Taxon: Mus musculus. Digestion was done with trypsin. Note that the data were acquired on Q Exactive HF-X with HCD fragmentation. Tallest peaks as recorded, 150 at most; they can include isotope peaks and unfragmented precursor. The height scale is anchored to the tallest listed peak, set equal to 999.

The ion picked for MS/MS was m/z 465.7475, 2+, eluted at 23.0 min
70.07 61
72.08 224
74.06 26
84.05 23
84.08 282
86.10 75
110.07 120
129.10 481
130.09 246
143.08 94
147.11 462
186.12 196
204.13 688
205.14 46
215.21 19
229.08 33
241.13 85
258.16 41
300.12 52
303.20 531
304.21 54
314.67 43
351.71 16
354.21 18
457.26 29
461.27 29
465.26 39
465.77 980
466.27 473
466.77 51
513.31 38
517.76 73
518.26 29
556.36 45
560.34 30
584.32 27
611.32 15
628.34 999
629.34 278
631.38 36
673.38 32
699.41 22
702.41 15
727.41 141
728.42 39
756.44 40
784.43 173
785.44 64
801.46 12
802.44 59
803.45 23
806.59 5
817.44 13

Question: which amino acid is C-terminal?
K, that is, lysine.

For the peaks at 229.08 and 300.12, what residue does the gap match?
The observed gap, 71.04, agrees with the residue mass of alanine (A), 71.04.

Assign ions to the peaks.
72.08	imm. V
84.05	imm. E-18
84.08	imm. K-17
129.10	y(1)-18
130.09	y(1)-17
147.11	y(1)
229.08	b(2)
300.12	b(3)
351.71	y(7)(2+)
461.27	y(4)
560.34	y(5)
631.38	y(6)
702.41	y(7)
817.44	y(8)

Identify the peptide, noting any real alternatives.
(+42.01)-ADAAVGKEK, 99%

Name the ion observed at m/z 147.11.
That's y(1) at m/z 147.11, in other words the last residue (K), charge 1+.

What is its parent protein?
Chromatin accessibility complex protein 1 (Chrac1, Q9JKP8), residues 2 to 10.

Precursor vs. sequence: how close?
Error in ppm: -1.5 (calculated m/z 465.7482).

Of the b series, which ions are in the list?
b2 and b3.